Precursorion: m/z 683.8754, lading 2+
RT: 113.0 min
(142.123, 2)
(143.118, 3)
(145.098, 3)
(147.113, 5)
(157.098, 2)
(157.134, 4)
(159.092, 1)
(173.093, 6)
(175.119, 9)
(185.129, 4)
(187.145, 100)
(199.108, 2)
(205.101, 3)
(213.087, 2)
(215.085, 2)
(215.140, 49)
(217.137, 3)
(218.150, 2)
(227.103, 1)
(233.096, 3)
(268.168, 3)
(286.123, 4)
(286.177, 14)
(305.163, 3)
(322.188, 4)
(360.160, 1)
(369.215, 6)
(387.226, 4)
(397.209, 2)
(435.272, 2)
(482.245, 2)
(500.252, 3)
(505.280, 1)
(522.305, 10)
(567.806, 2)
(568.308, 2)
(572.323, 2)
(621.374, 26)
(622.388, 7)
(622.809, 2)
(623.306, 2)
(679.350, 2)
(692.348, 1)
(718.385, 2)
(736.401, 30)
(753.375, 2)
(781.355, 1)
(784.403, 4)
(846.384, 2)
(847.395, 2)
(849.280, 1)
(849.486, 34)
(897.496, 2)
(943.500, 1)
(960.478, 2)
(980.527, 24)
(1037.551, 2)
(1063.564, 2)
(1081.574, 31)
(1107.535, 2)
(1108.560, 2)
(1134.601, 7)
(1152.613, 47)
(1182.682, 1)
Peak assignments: 175.119 [y1]; 322.188 [y2]; 435.272 [y3]; 522.305 [y4]; 621.374 [y5]; 736.401 [y6]; 849.486 [y7]; 980.527 [y8]; 1081.574 [y9]; 1152.613 [y10]; 215.140 [b2]; 286.177 [b3]; 387.226 [b4]; 305.163 [y2-NH3]; 505.280 [y4-NH3]; 718.385 [y6-H2O]; 1063.564 [y9-H2O]; 1134.601 [y10-H2O]; 567.806 [y10-H2O^2]; 268.168 [b3-H2O]; 369.215 [b4-H2O]; 500.252 [b5-H2O]; 187.145 [a2]; 145.098 [internal-AT-CO]; 157.134 [internal-LA-CO]; 173.093 [internal-AT]; 185.129 [internal-LA]; 205.101 [internal-TM-CO]; 215.085 [internal-TM-H2O]; 233.096 [internal-TM]; 360.160 [internal-MLD]; 568.308 [y10-H2O^2 iso1]
Sequences that fit:
* TLATMLDVSLFR [0.99]
Chemical formula: C61H103N15O18S; Calculated mass: 1365.7326 Da; Precursor mass error: +2.6 ppm; Matched intensity: 86%; Neutral mass: 1365.736 Da; Residues whose order the peaks leave open: T1-L2

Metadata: The sample analysed here came from Bombyx mori. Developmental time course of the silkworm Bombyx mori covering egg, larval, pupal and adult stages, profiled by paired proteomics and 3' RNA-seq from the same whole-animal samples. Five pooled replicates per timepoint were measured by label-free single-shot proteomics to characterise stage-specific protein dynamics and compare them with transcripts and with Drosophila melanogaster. Sample details: material: whole animal; time: pupa, day 3 post-pupation; stage: pupa. Proteolytic enzyme: trypsin. Acquired on Orbitrap Exploris 480 with HCD.